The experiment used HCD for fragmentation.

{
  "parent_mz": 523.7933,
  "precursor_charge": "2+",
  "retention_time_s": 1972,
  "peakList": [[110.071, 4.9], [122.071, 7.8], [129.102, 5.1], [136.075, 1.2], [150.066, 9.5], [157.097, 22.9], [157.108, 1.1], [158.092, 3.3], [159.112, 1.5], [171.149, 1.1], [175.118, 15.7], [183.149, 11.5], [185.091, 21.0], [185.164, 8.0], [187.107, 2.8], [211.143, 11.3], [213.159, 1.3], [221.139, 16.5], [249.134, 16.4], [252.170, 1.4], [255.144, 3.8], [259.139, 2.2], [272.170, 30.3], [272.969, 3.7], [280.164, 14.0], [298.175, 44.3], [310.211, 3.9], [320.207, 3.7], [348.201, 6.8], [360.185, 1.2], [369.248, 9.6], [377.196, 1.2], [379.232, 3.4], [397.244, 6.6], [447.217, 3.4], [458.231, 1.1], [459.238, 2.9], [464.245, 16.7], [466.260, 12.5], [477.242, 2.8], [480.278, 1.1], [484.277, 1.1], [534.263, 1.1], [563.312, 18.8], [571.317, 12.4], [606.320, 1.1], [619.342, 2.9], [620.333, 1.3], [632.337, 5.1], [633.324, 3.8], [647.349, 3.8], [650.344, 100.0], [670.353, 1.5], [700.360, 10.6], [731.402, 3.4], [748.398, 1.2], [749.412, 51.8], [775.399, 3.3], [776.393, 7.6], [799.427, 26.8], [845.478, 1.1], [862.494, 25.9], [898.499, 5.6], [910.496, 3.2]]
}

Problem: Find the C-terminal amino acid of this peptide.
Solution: Arginine, R.

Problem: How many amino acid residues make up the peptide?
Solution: Peptide length = 10 residues.

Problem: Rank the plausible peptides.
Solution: SPLVSVSTTR
Estimated probability: 99%

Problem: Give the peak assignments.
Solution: 175.118 y1; 464.245 y4; 563.312 y5; 650.344 y6; 749.412 y7; 862.494 y8; 480.278 y9++; 185.091 b2; 298.175 b3; 397.244 b4; 484.277 b5; 157.108 y1-H2O; 158.092 y1-NH3; 259.139 y2-NH3; 360.185 y3-NH3; 447.217 y4-NH3; 632.337 y6-H2O; 633.324 y6-NH3; 731.402 y7-H2O; 280.164 b3-H2O; 379.232 b4-H2O; 466.260 b5-H2O; 157.097 a2; 369.248 a4; 159.112 int. VS-CO; 183.149 int. PL-CO; 185.164 int. LV-CO; 187.107 int. VS; 211.143 int. PL; 213.159 int. LV; 310.211 int. PLV

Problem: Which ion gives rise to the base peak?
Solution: mz=650.344; ion=y6; description=the last 6 residues (SVSTTR), charge 1+

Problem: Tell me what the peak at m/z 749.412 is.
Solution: m/z 749.412 is assigned as y7, that is, the last 7 residues (VSVSTTR), charge 1+.

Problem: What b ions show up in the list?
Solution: b2, b3, b4 and b5.